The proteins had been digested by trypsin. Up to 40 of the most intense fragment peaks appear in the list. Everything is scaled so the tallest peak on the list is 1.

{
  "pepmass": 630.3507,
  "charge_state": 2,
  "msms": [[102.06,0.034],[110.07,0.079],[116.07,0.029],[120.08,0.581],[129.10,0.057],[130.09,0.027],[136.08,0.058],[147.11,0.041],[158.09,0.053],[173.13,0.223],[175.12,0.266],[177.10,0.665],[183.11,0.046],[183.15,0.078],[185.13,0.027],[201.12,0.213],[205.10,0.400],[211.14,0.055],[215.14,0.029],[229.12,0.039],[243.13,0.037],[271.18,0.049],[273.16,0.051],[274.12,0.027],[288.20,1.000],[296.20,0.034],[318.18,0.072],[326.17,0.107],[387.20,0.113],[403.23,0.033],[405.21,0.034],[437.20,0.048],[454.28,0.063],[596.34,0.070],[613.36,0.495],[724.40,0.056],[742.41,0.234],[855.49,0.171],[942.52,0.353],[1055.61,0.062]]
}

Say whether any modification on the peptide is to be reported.
Negative.

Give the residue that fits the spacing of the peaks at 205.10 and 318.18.
The spacing comes out at 113.08. That corresponds to leucine or isoleucine (L/I), residue mass 113.08.

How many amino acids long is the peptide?
Length: 11 residues.

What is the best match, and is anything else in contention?
GFLSIEPLDLR (confidence 99%)

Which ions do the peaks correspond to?
imm. E = 102.06, imm. F = 120.08, y1-17 = 158.09, int(LS-28) = 173.13, y1 = 175.12, a2 = 177.10, int(LS-18) = 183.11, int(PL-28) = 183.15, int(LS) = 201.12, b2 = 205.10, int(PL) = 211.14, int(IE-28) = 215.14, int(LD) = 229.12, int(IE) = 243.13, y2-17 = 271.18, y2 = 288.20, b3 = 318.18, int(PLD) = 326.17, b4-18 = 387.20, y3 = 403.23, b4 = 405.21, y5-17 = 596.34, y5 = 613.36, y6-18 = 724.40, y6 = 742.41, y7 = 855.49, y8 = 942.52, y9 = 1055.61

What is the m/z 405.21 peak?
Peak m/z 405.21 -> b4: the first 4 residues (GFLS), charge 1+.

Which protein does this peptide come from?
Complement C4 (C4, P08649), residues 468 to 478; it is shared, with other genes numbering 2.

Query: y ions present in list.
y1, y2, y3, y5, y6, y7, y8 and y9.